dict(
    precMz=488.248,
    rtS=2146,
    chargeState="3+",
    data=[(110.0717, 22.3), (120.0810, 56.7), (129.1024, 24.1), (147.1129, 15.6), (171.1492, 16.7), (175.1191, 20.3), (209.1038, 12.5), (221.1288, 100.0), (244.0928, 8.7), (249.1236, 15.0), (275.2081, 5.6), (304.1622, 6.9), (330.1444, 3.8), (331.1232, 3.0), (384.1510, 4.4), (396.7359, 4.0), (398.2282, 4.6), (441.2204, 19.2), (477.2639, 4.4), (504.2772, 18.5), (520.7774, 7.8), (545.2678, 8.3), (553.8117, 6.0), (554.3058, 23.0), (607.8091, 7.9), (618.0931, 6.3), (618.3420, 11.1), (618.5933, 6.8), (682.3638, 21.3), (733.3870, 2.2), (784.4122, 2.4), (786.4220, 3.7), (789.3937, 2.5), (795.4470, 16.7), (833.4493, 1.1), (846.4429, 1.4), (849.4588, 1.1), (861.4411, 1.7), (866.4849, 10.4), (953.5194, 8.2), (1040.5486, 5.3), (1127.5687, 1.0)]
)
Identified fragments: 110.0717 imm. H | 120.0810 imm. F | 175.1191 y(1) | 221.1288 a(2) | 249.1236 b(2) | 304.1622 y(2) | 398.2282 y(6)++ | 441.2204 y(3) | 477.2639 y(8)++ | 520.7774 y(9)++ | 554.3058 y(4) | 607.8091 y(11)++ | 682.3638 y(5) | 795.4470 y(6) | 849.4588 y(7)-NH3 | 866.4849 y(7) | 953.5194 y(8) | 1040.5486 y(9)
Top hit: TFSSSSALQIHER 0.99
PTMs: none; Explained intensity: 67%; Backbone bonds with an ion: 10 of 12; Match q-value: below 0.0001; Neutral mass: 1461.722 Da; Order taken from the database: T1-F2

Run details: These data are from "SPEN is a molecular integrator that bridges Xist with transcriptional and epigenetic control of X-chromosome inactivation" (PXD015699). The sample was sourced from Mus musculus. Sample details: material: nuclear extract; extract: GFP-trap immunoprecipitate. The proteins had been digested by trypsin. Instrument: Q Exactive HF-X, HCD.